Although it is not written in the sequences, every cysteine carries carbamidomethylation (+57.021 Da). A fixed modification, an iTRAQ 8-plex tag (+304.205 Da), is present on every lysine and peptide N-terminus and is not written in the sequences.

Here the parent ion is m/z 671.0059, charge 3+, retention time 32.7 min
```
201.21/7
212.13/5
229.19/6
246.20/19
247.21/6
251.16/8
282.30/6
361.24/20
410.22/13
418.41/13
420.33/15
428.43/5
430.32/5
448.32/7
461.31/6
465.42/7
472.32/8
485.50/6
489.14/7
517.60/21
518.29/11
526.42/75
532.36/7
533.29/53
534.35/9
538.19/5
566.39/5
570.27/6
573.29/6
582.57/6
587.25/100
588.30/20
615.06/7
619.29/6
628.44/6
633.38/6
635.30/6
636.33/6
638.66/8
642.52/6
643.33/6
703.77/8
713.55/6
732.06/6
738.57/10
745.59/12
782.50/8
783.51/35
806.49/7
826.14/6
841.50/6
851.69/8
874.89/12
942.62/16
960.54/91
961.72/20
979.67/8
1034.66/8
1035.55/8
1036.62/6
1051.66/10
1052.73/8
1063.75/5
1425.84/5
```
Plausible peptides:
* LDPDSQPNGPVPEDAR	99%
Calculated monoisotopic mass: 2009.9961 Da
Matched intensity: 66%
Bonds covered: 8 of 15
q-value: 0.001
Measured neutral mass: 2009.996 Da
Peak labels:
```
201.21/7 (n/a)
212.13/5 (n/a)
229.19/6 (y2-NH3+)
246.20/19 (y2+)
247.21/6 (n/a)
251.16/8 (n/a)
282.30/6 (n/a)
361.24/20 (y3+)
410.22/13 (n/a)
418.41/13 (b1+)
420.33/15 (n/a)
428.43/5 (n/a)
430.32/5 (n/a)
448.32/7 (n/a)
461.31/6 (n/a)
465.42/7 (n/a)
472.32/8 (y4-H2O+)
485.50/6 (n/a)
489.14/7 (n/a)
517.60/21 (y10-H2O++)
518.29/11 (n/a)
526.42/75 (y10++)
532.36/7 (n/a)
533.29/53 (b2+)
534.35/9 (b2+ isotope)
538.19/5 (n/a)
566.39/5 (n/a)
570.27/6 (y5-NH3+)
573.29/6 (n/a)
582.57/6 (n/a)
587.25/100 (y5+)
588.30/20 (y5+ isotope)
615.06/7 (b9++)
619.29/6 (n/a)
628.44/6 (n/a)
633.38/6 (n/a)
635.30/6 (n/a)
636.33/6 (n/a)
638.66/8 (n/a)
642.52/6 (n/a)
643.33/6 (n/a)
703.77/8 (b11-H2O++)
713.55/6 (n/a)
732.06/6 (n/a)
738.57/10 (n/a)
745.59/12 (b4+)
782.50/8 (n/a)
783.51/35 (y7+)
806.49/7 (n/a)
826.14/6 (b13++)
841.50/6 (n/a)
851.69/8 (n/a)
874.89/12 (b14-H2O++ or b14-NH3++)
942.62/16 (b6-H2O+)
960.54/91 (b6+)
961.72/20 (b6+ isotope)
979.67/8 (n/a)
1034.66/8 (n/a)
1035.55/8 (n/a)
1036.62/6 (n/a)
1051.66/10 (y10+)
1052.73/8 (n/a)
1063.75/5 (n/a)
1425.84/5 (n/a)
```

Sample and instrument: The origin of the sample is Rattus rattus. The sample: material: INS-1E insulinoma cells; strain: INS-1E. Protease for the digest: trypsin. Instrument and fragmentation method: LTQ Orbitrap Velos, CID. Fragment m/z values are accurate only to about 0.5.